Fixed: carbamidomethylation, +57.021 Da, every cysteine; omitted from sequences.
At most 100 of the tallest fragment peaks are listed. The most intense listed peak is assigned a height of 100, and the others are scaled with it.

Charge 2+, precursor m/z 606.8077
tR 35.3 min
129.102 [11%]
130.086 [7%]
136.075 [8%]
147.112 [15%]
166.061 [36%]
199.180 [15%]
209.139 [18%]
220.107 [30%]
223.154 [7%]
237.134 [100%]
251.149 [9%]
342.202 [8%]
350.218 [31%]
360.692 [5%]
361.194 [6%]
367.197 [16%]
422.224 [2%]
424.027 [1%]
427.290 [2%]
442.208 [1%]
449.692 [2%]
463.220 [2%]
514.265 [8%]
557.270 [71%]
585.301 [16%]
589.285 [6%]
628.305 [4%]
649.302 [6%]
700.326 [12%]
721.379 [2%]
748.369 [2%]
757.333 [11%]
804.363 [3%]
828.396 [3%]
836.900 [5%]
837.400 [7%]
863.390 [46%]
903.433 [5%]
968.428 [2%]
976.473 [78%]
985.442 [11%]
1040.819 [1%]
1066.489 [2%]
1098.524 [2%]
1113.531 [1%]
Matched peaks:
- 129.102: y1-H2O
- 130.086: y1-NH3
- 136.075: Imm-Y
- 147.112: y1
- 209.139: a2
- 223.154: internal HL-CO
- 237.134: b2
- 251.149: internal HL
- 350.218: b3
- 367.197: y3
- 463.220: internal LYDA
- 514.265: y4
- 557.270: y9^2+
- 585.301: y5
- 628.305: b5
- 700.326: y6
- 828.396: b7-H2O
- 863.390: y7
- 903.433: b8
- 976.473: y8
- 1066.489: b9
- 1113.531: y9
Leading candidate: VHLYDAFGYK - 99%
Mods: none | Molecular formula: C59H81N13O15 | Theoretical neutral mass: 1211.5975 Da | Bond coverage: 9 of 9 | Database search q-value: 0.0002 | Protein: Nitrilase/cyanide hydratase and apolipoprotein N-acyltransferase (MSMEG_3347, A0QXL6) | Protein's organism: Mycolicibacterium smegmatis | Measured neutral mass: 1211.601 Da | Stretches of unproven order: none
Another precursor seems to contribute: ILDIGYDSSTK [z=2] - b3 342.202, y4 422.224, y7 757.333, y9 985.442, y10 1098.524

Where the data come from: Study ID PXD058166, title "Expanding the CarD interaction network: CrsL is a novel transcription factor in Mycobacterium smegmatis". This one is from Mycolicibacterium smegmatis. Experimental condition: material: cells; genotype: wild type (untagged); time: stationary phase (24 h); medium: Middlebrook 7H9 with 0.2% glycerol and 0.05% Tween 80; extract: anti-FLAG immunoprecipitation eluate. The enzyme used for digestion was trypsin. Which instrument and fragmentation? Orbitrap Fusion Lumos and HCD.